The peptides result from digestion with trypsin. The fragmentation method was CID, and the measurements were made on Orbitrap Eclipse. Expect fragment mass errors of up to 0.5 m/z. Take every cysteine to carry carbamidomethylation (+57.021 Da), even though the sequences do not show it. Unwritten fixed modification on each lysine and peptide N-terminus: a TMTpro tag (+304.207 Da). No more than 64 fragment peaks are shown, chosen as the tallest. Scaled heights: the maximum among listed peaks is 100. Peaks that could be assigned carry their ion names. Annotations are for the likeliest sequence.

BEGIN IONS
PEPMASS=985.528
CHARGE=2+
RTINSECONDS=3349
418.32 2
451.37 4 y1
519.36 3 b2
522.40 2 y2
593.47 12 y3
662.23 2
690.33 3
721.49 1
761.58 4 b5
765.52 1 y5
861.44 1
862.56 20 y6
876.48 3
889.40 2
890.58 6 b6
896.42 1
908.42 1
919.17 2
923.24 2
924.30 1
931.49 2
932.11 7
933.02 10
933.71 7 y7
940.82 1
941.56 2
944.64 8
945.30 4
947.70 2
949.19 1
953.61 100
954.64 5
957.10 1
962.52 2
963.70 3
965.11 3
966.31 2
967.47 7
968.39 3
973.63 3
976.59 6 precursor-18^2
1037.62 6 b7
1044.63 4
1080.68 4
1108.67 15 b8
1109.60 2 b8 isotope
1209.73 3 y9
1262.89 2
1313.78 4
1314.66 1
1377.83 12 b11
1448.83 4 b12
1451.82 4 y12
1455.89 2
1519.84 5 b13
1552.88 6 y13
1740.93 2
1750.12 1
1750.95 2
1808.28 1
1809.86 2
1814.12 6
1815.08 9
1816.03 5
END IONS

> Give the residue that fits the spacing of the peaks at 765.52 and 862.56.
Taking the difference yields 97.04, in agreement with proline (P), residue mass 97.05.

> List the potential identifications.
1. LTGNAEM(+15.99)APGDAAK, 99%

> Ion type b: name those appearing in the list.
b2, b5, b6, b7, b8, b11, b12 and b13.

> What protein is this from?
Large ribosomal subunit protein bL35 (rpmI, A0A5P2DFH6), residues 44 to 57.